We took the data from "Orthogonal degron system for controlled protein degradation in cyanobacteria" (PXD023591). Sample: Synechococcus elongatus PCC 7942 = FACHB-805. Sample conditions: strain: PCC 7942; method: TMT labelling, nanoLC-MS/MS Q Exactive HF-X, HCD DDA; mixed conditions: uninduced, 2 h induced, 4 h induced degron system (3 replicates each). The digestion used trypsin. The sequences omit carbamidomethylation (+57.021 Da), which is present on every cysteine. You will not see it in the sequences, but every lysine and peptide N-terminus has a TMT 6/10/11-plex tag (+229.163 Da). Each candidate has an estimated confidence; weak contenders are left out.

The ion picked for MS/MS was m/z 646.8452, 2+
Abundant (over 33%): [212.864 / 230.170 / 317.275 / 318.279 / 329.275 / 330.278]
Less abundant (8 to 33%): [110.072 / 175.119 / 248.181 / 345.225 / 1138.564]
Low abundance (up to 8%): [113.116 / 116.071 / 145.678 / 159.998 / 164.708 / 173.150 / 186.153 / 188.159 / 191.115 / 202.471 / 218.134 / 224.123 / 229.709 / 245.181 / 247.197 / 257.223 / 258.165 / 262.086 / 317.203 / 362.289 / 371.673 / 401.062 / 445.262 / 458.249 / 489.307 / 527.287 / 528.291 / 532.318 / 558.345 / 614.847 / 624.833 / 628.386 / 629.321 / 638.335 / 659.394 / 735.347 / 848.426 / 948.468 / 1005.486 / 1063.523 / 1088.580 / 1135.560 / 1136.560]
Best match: SQITCEGIR
P(correct): 90%
Alternative assignments: none close
Elemental formula: C50[13C]4H94N15[15N]O18S; Matched intensity: 18%; Bond coverage: 7 of 8; Observed mass: 1291.676 Da; Residues the ladder does not order: C5-E6
Annotated peaks: tag ion 230.170 | y1+ 175.119 | y3+ 345.225 | b7+ 1005.486 | b3+ 558.345 | b6+ 948.468 | y6+ 735.347 | b2+ 445.262 | precursor-NH3++ 638.335 | b4+ 659.394 | b1+ 317.203 | y7+ 848.426